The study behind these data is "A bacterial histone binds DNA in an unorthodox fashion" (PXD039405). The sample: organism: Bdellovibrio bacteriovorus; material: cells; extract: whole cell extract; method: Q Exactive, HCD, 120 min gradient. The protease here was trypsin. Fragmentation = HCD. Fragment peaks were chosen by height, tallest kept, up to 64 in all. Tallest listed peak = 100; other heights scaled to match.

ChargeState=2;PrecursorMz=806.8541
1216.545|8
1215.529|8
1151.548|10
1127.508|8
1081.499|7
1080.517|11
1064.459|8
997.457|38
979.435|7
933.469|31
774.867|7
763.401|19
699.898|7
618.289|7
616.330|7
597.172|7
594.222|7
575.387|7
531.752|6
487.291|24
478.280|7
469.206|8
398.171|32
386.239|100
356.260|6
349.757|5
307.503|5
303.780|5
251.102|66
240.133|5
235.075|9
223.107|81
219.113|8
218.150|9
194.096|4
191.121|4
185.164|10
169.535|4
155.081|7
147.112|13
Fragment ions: 147.112: y1 +K | 218.150: y2 +A | 386.239: y4 +PA | 487.291: y5 +T | 616.330: y6 +E | 763.401: y7 +F | 997.457: y9 +SM[Oxidation] | 1215.529: y11 +AM[Oxidation] | 251.102: b2 +SY | 398.171: b3 +F | 469.206: b4 +A | 933.469: y9-CH4SO | 223.107: a2 | 219.113: internal FA | 235.075: internal M[Oxidation]S | 240.133: internal PAA
Putative peptide: SYFAM[Oxidation]SM[Oxidation]FETPAAK 99%
Calculated mass: 1611.6949 Da; Mass error: -0.8 ppm; Intensity explained: 74%; Bond coverage: 10 of 13; Source protein: Fibronectin type-III domain-containing protein (Bd3610, Q6MHD9); Measured neutral mass: 1611.694 Da